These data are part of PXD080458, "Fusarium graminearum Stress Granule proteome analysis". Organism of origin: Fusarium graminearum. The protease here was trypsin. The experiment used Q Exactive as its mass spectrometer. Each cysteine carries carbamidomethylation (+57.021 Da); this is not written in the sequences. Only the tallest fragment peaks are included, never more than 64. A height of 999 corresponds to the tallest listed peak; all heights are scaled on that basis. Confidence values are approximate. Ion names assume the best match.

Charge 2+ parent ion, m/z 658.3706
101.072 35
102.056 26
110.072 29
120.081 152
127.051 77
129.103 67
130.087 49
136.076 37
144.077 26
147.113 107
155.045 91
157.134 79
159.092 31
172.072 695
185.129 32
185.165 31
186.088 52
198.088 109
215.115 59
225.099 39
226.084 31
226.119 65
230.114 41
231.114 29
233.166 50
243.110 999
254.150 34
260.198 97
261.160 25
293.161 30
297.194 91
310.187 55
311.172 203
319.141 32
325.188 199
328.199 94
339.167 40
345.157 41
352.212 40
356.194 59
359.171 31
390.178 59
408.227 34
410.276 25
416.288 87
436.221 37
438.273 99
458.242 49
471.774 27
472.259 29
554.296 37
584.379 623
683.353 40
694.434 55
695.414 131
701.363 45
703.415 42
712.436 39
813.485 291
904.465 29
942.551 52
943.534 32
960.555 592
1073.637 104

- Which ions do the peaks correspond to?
  147.113 = y1 | 260.198 = y2 | 416.288 = y4 | 584.379 = y6 | 712.436 = y7 | 813.485 = y8 | 960.555 = y9 | 1073.637 = y10 | 172.072 = b2 | 243.110 = b3 | 356.194 = b4 | 129.103 = y1-H2O | 130.087 = y1-NH3 | 695.414 = y7-NH3 | 942.551 = y9-H2O | 943.534 = y9-NH3 | 471.774 = y9-H2O++ | 155.045 = b2-NH3 | 225.099 = b3-H2O | 226.084 = b3-NH3 | 339.167 = b4-NH3 | 144.077 = a2 | 215.115 = a3 | 328.199 = a4 | 157.134 = internal AI-CO | 185.129 = internal AI | 186.088 = internal NA | 226.119 = internal QP | 230.114 = internal TQ | 233.166 = internal IF-CO | 261.160 = internal IF | 325.188 = internal PAGV | 438.273 = internal PAGVI | 101.072 = Q immonium | 120.081 = F immonium

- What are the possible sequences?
  GNAIFTQPAGVIK
Confidence in the match: high

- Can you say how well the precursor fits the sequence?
  Referenced to the computed m/z of 658.3721, the error is -2.2 ppm.

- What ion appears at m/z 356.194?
  m/z 356.194 corresponds to b4, i.e. the first 4 residues (GNAI), charge 1+.

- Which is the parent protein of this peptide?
  FAD/NAD(P)-binding domain-containing protein (MDCFG202_LOCUS50944, A0A2H3GVN7, Gibberella zeae), residues 183 to 195; number of other genes with the same peptide: 1.